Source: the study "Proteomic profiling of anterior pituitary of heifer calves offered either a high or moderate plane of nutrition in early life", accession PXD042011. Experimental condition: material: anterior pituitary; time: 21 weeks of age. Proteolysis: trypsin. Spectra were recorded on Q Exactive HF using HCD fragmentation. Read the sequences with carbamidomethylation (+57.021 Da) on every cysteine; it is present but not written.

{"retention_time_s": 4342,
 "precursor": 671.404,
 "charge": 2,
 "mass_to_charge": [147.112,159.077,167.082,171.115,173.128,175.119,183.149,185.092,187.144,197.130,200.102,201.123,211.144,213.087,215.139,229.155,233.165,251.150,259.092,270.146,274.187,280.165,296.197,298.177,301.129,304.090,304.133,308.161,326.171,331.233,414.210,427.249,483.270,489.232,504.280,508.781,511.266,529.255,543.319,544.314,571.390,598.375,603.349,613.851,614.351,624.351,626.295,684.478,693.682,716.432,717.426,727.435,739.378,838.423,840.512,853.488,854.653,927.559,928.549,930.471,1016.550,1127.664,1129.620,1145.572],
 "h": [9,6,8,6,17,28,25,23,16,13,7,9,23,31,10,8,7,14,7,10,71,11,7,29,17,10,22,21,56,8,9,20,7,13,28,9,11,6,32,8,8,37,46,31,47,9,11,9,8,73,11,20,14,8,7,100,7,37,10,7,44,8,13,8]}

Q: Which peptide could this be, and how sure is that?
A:
  ITTVSLLAPDALK (0.99)

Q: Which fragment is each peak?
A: 614.351 [y6], 927.559 [y9], 543.319 [y5], 298.177 [b3-H2O], 727.435 [y7], 187.144 [a2], 197.130 [b2-H2O], 215.139 [b2], 147.112 [y1], 1127.664 [y11], 331.233 [y3], 840.512 [y8]

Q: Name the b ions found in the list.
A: b2.

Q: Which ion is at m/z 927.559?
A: The peak at m/z 927.559 belongs to y9, i.e. the last 9 residues (SLLAPDALK), charge 1+.

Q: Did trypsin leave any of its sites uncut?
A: No.

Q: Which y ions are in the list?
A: y1, y3, y5, y6, y7, y8, y9 and y11.